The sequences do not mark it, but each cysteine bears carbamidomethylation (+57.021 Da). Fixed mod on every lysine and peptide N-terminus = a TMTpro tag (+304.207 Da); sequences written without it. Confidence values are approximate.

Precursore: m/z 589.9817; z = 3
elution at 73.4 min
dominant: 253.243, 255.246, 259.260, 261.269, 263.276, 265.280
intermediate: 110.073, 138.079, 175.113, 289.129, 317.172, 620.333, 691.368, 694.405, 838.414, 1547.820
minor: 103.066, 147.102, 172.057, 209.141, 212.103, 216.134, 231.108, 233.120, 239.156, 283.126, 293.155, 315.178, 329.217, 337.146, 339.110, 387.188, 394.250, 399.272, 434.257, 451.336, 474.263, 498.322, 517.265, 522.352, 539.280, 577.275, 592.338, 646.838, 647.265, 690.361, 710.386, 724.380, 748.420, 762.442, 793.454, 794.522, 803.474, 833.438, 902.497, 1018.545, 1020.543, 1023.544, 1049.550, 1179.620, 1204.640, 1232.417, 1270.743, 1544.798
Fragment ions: y2 +AK at 522.352; y4 +GD at 694.405; y5 +V at 793.454; y7²⁺ +M[+15.9949]H at 539.280; b1 +E at 434.257; b2 +W at 620.333; b3 +A at 691.368; b4 +M[+15.9949] at 838.414; a2 at 592.338; immonium H at 110.073
Top hit: EWAM[+15.9949]HVGDAK
Chance of being right: 98%
PTMs: oxidation on M4
Elemental formula: C66[13C]14H124N16[15N]4O22S
Intensity explained: 17%
Precursor neutral mass: 1766.923 Da

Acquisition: The origin of the sample is Cricetulus griseus. Conditions of this sample: run type: fraction series; strain: CHO-K1 GS; material: cells; extract: tryptic peptides, high pH reversed-phase fraction; fraction: fraction 3. Proteins were cut into peptides with trypsin. The instrument used was timsTOF Pro.